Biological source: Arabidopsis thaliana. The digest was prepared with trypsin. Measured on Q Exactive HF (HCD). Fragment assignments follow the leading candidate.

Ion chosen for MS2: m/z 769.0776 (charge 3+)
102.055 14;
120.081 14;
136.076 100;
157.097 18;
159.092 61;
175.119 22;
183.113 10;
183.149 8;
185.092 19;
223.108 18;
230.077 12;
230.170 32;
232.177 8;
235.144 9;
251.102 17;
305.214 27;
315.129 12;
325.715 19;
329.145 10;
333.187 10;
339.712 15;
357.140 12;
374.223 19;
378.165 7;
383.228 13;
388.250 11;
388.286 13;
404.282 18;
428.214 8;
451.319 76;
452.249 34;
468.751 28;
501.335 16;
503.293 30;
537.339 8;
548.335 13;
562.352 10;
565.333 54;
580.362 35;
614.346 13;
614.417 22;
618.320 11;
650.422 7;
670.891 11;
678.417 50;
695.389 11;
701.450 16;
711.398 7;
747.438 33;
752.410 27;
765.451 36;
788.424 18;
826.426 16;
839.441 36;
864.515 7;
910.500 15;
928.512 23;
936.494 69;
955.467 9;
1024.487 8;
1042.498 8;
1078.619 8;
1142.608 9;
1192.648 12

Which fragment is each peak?
E immonium at 102.055, Y immonium at 136.076, int(PS-28) at 157.097, int(PS) at 185.092, int(SY-28) at 223.108, int(DN) at 230.077, int(SY) at 251.102, whole tag at 305.214, int(VDN) at 329.145, int(PSGD) at 357.140, int(YVD) at 378.165, y1 at 451.319, b1 at 452.249, y6^2 at 468.751, b2-64 at 501.335, a2 at 537.339, y2-18 at 562.352, b2 at 565.333, y2 at 580.362, b3-64 at 614.417, a3 at 650.422, b3 at 678.417, y3 at 695.389, b4-64 at 701.450, b4-18 at 747.438, y4 at 752.410, b4 at 765.451, y5 at 839.441, b5-64 at 864.515, b5-18 at 910.500, b5 at 928.512, y6 at 936.494, b7 at 1142.608, b8-64 at 1192.648

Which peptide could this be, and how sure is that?
* (tmtpro)-M(ox)LISYVDNLPSGDEK(tmtpro) (confident)